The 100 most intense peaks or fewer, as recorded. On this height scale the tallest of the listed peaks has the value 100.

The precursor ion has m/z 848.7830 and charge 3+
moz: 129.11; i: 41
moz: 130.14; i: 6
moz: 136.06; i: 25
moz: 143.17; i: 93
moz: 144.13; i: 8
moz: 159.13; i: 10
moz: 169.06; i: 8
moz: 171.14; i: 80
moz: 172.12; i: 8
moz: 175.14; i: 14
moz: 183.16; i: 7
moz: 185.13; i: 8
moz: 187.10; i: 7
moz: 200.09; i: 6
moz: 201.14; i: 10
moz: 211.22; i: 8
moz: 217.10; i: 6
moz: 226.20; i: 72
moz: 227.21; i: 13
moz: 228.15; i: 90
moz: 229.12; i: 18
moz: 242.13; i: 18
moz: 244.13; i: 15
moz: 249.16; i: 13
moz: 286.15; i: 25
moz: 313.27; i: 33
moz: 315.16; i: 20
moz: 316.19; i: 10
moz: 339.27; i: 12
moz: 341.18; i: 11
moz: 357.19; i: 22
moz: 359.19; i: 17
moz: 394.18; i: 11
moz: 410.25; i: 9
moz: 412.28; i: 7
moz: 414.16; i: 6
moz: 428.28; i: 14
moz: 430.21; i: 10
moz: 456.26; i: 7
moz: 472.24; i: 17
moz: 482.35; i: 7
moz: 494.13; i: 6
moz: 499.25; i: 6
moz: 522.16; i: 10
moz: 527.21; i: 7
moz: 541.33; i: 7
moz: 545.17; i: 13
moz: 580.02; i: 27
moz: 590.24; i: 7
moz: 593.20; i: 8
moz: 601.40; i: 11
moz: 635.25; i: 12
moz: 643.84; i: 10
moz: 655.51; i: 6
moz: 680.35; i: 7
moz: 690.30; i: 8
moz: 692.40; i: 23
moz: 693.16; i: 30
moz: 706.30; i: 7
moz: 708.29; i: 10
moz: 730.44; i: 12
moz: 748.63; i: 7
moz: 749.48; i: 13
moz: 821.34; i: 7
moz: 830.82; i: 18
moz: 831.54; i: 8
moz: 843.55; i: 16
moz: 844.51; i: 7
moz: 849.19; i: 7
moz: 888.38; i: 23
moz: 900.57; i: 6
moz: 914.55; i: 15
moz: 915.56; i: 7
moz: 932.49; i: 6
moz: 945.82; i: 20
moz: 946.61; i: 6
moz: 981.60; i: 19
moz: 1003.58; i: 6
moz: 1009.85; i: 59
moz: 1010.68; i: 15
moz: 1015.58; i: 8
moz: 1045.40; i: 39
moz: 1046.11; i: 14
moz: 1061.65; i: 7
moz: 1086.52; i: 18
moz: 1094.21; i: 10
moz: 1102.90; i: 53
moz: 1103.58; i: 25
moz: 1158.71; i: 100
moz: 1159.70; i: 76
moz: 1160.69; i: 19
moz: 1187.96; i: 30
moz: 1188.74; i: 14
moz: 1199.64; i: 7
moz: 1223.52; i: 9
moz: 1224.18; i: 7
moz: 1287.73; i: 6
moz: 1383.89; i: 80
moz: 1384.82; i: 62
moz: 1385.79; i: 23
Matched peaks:
- y1 +R, 175.14
- y3 +LA, 359.19
- y4 +L, 472.24
- y5 +E, 601.40
- y6 +E, 730.44
- y7 +L, 843.55
- y8 +A, 914.55
- y9 +F, 1061.65
- y10 +P, 1158.71
- y10^2+, 580.02
- y12 +PK, 1383.89
- y12^2+, 692.40
- y14^2+ +YL, 830.82
- y15^2+ +D, 888.38
- y16^2+ +D, 945.82
- y18^2+ +GA, 1009.85
- y19^2+ +A, 1045.40
- y20^2+ +D, 1102.90
- y22^2+ +GL, 1187.96
- y23^2+ +A, 1223.52
- b2 +VA, 171.14
- b3 +G, 228.15
- b4 +L, 341.18
- b5 +D, 456.26
- b6 +A, 527.21
- b8 +GA, 655.51
- a2, 143.17
- a3, 200.09
- a4, 313.27
- a5, 428.28
- imm. Y, 136.06
- y7 13C, 844.51
- y8 13C, 915.56
- y10 13C, 1159.70
- y12 13C, 1384.82
Candidate: VAGLDAGADDYLPKPFALEELLAR
Certainty: 99%
Theoretical neutral mass: 2543.3272 Da
Error: +0.0 ppm
Backbone bonds with an ion: 19 of 23
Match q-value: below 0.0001
Taxon: Mycolicibacterium smegmatis
Neutral mass: 2543.327 Da

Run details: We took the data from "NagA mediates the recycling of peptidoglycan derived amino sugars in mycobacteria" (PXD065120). Sample: Mycolicibacterium smegmatis. Experimental condition: material: whole cells; medium: Middlebrook 7H9; time: mid-exponential phase (OD600 0.8); genotype: wild type. The proteins underwent trypsin digestion. The measurements were made on Orbitrap Fusion. Fragment tolerance: 0.5 m/z.